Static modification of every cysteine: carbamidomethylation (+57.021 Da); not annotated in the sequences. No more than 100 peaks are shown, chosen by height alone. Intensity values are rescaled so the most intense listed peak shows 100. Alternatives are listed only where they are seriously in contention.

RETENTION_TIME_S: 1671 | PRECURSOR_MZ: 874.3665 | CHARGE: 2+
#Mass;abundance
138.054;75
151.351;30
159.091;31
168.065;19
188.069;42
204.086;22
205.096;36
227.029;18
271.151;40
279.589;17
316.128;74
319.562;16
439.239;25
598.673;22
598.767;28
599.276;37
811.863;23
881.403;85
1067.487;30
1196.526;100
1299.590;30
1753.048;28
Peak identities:
- y1, 205.096
- b2, 271.151
- b4, 439.239
- b5, 599.276
- b8, 881.403
- b9, 1067.487
- b10, 1196.526
- b10 2+, 598.767
- y2-H2O, 316.128
- imm(W), 159.091
Putative IDs:
#1 RNPACGPQWEMSEW (confidence 99%)
Modified residues: only the fixed ones
Calculated mass: 1746.7243 Da
Mass error: -3.3 ppm
Bond coverage: 7 of 13
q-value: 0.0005
Protein's organism: Mus musculus
Residues the ladder does not order: R1-N2, P3-A4, G6-Q8, M11-E13

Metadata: Protease for the digest: chymotrypsin. Instrument = Q Exactive; fragmentation = HCD.